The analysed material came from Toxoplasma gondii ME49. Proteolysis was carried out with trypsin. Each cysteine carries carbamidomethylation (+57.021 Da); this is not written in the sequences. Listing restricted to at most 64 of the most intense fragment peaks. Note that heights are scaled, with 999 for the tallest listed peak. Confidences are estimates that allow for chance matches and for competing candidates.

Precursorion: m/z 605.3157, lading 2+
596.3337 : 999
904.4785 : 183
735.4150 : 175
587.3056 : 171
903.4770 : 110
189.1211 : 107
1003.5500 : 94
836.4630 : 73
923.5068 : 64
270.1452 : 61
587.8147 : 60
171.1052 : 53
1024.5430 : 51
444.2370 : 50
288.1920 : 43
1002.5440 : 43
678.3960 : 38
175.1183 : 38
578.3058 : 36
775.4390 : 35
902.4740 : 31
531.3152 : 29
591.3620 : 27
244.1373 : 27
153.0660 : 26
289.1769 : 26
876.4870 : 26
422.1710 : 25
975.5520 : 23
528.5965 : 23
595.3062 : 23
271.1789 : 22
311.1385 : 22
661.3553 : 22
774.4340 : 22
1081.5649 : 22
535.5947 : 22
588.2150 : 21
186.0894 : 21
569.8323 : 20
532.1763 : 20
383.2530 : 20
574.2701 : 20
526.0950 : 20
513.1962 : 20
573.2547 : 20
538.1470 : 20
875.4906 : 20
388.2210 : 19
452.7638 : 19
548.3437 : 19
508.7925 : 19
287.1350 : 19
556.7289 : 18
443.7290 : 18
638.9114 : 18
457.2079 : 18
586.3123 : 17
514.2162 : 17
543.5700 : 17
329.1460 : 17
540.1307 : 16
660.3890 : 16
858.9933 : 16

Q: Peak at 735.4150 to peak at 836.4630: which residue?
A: That is a gap of 101.0480, so it matches threonine (T) (residue mass 101.0477).

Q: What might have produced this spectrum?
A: QGTSTGSGFVLR [confident]

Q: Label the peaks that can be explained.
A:
ion	m/z
y1	175.1183
b2	186.0894
y2-NH3	271.1789
b3	287.1350
b5-H2O	457.2079
y5	591.3620
y6-H2O	660.3890
y6	678.3960
y7	735.4150
y8	836.4630
y10	1024.5430
y11	1081.5649

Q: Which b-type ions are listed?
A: b2 and b3.